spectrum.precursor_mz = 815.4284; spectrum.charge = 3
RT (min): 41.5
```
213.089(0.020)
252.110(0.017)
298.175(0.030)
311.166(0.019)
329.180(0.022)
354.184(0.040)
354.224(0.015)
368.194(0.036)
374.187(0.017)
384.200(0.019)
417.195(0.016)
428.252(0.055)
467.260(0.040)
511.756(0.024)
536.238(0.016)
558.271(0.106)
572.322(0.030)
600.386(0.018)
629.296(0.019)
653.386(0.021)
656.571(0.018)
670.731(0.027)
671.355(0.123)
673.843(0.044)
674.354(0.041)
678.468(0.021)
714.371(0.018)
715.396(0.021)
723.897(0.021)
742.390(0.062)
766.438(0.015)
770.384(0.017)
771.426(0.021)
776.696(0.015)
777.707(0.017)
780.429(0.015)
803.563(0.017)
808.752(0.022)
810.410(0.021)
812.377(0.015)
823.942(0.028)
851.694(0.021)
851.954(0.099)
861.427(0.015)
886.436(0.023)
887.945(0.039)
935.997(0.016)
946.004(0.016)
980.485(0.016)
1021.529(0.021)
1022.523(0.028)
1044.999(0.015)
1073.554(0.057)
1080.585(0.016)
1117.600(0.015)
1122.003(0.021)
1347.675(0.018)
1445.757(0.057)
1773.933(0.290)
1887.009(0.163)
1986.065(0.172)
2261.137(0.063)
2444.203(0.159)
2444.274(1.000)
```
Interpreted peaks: y10 1021.529, y13 2+ +PDI 673.843, y14 +V 1445.757, y17 2+ +GSL 851.954, y18 +A 1773.933, y19 +I 1887.009, y20 +V 1986.065, y21 2+ +C(+57.02) 1073.554, b6 558.271, b7 +I 671.355, b8 +A 742.390, b10 +GS 886.436, y14-H2O 2+ 714.371, b12-H2O 1080.585, parent 2444.274, int. GGH 252.110, int. IAGS 329.180
ID: LAGGC(+57.02)VIAGSLVPDIGGHNPLEAAR [0.90]
Modifications: carbamidomethylation on C5
Elemental formula: C105H174N32O33S
Theoretical neutral mass: 2443.2642 Da
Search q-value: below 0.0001
Protein's organism: Caulobacter vibrioides
Measured neutral mass: 2443.263 Da

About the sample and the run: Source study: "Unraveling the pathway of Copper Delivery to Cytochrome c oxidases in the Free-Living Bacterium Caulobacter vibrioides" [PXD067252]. Biological source: Caulobacter vibrioides NA1000. Sample conditions: strain: NA1000; material: whole cells. Protease used: trypsin. The instrument used was timsTOF Pro.